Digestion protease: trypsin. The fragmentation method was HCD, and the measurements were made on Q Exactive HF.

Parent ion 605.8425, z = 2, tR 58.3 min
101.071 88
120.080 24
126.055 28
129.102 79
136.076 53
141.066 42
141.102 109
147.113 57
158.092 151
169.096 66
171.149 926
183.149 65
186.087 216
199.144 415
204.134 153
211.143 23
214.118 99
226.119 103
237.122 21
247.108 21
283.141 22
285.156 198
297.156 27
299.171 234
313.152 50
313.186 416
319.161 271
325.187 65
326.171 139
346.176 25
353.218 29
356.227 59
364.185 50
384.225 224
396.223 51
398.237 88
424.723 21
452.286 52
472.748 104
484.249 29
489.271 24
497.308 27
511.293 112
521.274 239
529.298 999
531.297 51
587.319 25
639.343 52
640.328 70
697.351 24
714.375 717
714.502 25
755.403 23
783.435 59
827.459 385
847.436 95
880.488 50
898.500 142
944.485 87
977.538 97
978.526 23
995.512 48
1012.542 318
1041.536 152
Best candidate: VVNALGQPIDGK, 0.99
Mods: none; Formula: C53H91N15O17; Calculated mass: 1209.6717 Da; Precursor error: -1.1 ppm; Cleavages seen: 8 of 11; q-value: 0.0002; Neutral mass: 1209.670 Da
Annotated peaks: 529.298 y5, 171.149 a2, 714.375 y7, 313.186 b3, 199.144 b2, 827.459 y8, 1012.542 y10, 319.161 y3, 299.171 internal NAL, 384.225 b4, 186.087 internal NA, 285.156 internal VNA, 204.134 y2, 158.092 internal NA-CO, 898.500 y9, 326.171 internal PID, 226.119 internal QP, 214.118 internal VN, 101.071 Q immonium, 398.237 internal VNAL, 129.102 y1-H2O, 640.328 y6-NH3, 183.149 internal PI-CO, 356.227 a4, 147.113 y1, 639.343 y6-H2O, 880.488 y9-H2O, 995.512 y10-NH3, 497.308 b5, 697.351 y7-NH3, 211.143 internal PI, 283.141 internal GQP
Probable second peptide in the scan: APQVYTIPPPKEQM[Oxidation]AK (3+, m/z 605.32): 169.096 b2, 297.156 b3, 396.223 b4, 847.436 y7, 944.485 y8, 1041.536 y9